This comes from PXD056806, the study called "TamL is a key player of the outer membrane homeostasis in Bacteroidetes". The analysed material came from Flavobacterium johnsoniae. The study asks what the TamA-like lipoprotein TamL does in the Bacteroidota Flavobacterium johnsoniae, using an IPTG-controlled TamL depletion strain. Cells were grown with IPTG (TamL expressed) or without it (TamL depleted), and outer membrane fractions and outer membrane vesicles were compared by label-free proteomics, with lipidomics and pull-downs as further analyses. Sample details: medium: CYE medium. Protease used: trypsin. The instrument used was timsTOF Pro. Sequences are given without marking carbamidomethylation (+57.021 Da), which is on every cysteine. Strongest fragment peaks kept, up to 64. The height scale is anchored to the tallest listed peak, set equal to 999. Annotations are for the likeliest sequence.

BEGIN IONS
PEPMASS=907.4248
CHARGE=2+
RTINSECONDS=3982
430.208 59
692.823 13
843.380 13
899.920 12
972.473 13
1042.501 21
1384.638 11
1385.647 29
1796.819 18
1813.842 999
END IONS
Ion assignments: precursor 1813.842, b3 430.208, y8 1042.501, y11++ 692.823, b7 843.380, y11 1384.638
Rank 1: KWDPNMAPYIYMER (prob. 60%); else anything else (prob. 40%)
Neutral mass: 1812.835 Da